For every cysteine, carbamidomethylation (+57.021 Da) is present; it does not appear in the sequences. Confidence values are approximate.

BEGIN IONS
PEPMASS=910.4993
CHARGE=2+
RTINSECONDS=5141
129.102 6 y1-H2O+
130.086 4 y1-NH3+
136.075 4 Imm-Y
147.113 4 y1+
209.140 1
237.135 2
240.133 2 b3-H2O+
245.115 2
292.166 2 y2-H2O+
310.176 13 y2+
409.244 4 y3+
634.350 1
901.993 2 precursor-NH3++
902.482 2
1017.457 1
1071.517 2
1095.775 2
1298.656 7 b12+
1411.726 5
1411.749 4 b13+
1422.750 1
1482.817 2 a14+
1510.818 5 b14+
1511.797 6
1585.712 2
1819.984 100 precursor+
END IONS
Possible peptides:
1. GSLINSLRDDLNLVYK	0.90
Mods: none | Chemical formula: C80H134N22O26 | Monoisotopic mass: 1818.9840 Da | Precursor mass error: +0.0 ppm | Cleavages seen: 4 of 15 | Neutral mass: 1818.984 Da | Residues whose order the peaks leave open: G1-N12

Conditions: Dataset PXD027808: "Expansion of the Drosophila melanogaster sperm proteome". Organism of origin: Drosophila melanogaster. Sample conditions: strain: w1118; material: sperm from seminal vesicles; time: 7 days old; medium: cornmeal medium. Digestion of the proteins employed trypsin. Analysis was carried out on Q Exactive.